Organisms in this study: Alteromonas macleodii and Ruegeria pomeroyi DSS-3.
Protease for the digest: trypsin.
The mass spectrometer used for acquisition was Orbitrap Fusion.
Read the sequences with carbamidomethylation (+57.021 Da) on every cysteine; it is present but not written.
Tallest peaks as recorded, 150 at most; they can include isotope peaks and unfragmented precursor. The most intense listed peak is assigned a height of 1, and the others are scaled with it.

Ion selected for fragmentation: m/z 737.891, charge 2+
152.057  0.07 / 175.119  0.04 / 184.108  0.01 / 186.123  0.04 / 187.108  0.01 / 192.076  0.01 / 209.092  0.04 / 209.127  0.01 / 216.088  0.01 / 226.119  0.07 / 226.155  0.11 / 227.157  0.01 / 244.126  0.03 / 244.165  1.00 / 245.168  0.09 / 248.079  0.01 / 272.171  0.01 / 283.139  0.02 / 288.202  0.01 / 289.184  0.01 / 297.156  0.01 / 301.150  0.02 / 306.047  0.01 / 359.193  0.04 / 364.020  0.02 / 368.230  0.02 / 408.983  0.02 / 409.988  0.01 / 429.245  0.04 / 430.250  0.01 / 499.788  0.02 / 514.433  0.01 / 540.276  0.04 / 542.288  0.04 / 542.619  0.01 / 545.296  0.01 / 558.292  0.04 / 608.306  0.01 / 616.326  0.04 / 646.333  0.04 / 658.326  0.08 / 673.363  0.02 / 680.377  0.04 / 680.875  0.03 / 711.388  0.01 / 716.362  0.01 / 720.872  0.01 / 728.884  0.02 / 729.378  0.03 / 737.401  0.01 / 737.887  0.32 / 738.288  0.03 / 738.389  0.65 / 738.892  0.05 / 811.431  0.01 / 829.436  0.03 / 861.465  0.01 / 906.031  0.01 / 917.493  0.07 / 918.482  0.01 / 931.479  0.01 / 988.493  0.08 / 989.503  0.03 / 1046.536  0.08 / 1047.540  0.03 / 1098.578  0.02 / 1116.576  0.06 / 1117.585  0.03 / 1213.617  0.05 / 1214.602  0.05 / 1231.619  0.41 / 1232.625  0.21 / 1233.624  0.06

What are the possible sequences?
1. DKGKEGTITSVDPK: confident

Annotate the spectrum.
186.12 -> internal-KG, 187.11 -> internal-SV, 226.12 -> b2-H2O, 226.16 -> y2-H2O, 227.16 -> y2-H2O M+1, 244.13 -> b2, 244.17 -> y2, 245.17 -> y2 M+1, 283.14 -> b3-H2O, 301.15 -> b3, 359.19 -> y3, 429.25 -> b4, 430.25 -> b4 M+1, 540.28 -> b5-H2O, 545.30 -> y5, 558.29 -> b5, 616.33 -> y12++, 646.33 -> y6, 680.38 -> y13++, 680.88 -> y13++ M+1, 716.36 -> b7, 728.88 -> precursor-H2O++, 729.38 -> precursor-NH3++, 737.89 -> precursor++, 811.43 -> b8-H2O, 829.44 -> b8, 917.49 -> y9, 1046.54 -> y10, 1047.54 -> y10 M+1, 1098.58 -> b11-H2O, 1116.58 -> b11, 1117.59 -> b11 M+1, 1213.62 -> b12-H2O, 1214.60 -> b12-NH3, 1231.62 -> b12, 1232.63 -> b12 M+1, 1233.62 -> b12 M+2

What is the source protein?
Large ribosomal subunit protein uL24 (rplX, Q5LW47, Ruegeria pomeroyi), residues 18 to 31.

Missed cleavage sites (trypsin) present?
2 altogether: after K2 and K4.